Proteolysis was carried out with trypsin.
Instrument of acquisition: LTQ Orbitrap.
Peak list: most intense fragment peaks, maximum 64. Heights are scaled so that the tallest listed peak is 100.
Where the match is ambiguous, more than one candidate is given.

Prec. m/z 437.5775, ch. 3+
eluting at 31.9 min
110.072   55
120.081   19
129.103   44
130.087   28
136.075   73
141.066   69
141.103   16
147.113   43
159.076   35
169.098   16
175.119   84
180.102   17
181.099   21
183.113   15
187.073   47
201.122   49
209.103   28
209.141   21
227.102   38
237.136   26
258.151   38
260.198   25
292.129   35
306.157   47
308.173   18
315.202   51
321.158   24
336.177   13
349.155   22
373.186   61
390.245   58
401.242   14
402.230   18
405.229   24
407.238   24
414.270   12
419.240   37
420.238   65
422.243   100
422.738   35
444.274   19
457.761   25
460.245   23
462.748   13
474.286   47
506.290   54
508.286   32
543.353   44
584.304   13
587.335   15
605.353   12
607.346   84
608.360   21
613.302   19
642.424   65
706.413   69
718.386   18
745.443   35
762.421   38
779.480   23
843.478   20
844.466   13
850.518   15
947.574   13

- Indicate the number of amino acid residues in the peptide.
  Residue count: 12.

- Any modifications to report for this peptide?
  Yes, namely oxidation on M10.

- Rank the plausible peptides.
  1. ADLPAHVVTM[Oxidation]LK (confidence 99%)

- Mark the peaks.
  110.07: Imm-H
129.10: y1-18
130.09: y1-17
147.11: y1
159.08: a2
187.07: b2
260.20: y2
306.16: PAH internal
308.17: AHV internal
390.25: y7-64^2
402.23: b8^2
405.23: PAHV internal
407.24: y3
419.24: LPAH internal
422.24: y7^2
457.76: y8^2
474.29: y9-64^2
506.29: y9^2
508.29: y4
543.35: y5-64
607.35: y5
642.42: y6-64
706.41: y6
779.48: y7-64
843.48: y7
850.52: y8-64
947.57: y9-64

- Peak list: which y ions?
  y1, y2, y3, y4, y5, y6, y7, y8 and y9.